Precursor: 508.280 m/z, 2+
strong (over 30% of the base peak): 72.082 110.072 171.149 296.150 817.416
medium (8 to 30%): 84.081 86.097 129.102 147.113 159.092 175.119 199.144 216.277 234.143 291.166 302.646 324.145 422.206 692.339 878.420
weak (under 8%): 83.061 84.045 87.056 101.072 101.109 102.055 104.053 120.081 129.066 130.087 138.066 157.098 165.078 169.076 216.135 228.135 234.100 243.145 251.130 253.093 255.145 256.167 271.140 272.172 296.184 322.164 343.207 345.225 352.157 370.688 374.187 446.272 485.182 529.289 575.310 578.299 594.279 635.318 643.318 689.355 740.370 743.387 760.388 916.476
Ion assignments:
72.08 → immonium V
84.05 → immonium E-H2O
86.10 → immonium L/I
87.06 → immonium N
102.06 → immonium E
171.15 → a_2
175.12 → y_1
199.14 → b_2
228.14 → internal VGA
256.17 → b_3
345.23 → y_3
446.27 → y_4
575.31 → y_5
689.36 → y_6
760.39 → y_7
817.42 → y_8
916.48 → y_9
Candidates:
#1 VVGANETGIR [0.99]
Modified residues: none
Explained intensity: 39%
Source protein: Structural maintenance of chromosomes protein (A0A068Y8F2)
Location: 1331-1340
Neutral mass: 1014.545 Da
Stretches of unproven order: G8-I9

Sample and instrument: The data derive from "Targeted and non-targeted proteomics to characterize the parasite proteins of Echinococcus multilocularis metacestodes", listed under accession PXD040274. Sample: Echinococcus multilocularis. Vesicle tissue lysed in 8 M urea, reduced, alkylated, short SDS-PAGE, lane cut into five slices, in-gel trypsin digestion; nanoLC C18 40-min gradient on Q Exactive, data-dependent top-10 label-free acquisition. The sample: material: metacestode vesicle tissue; method: nanoLC C18, Q Exactive, data-dependent label-free. Proteins were cut into peptides with trypsin. Fragmentation technique: HCD.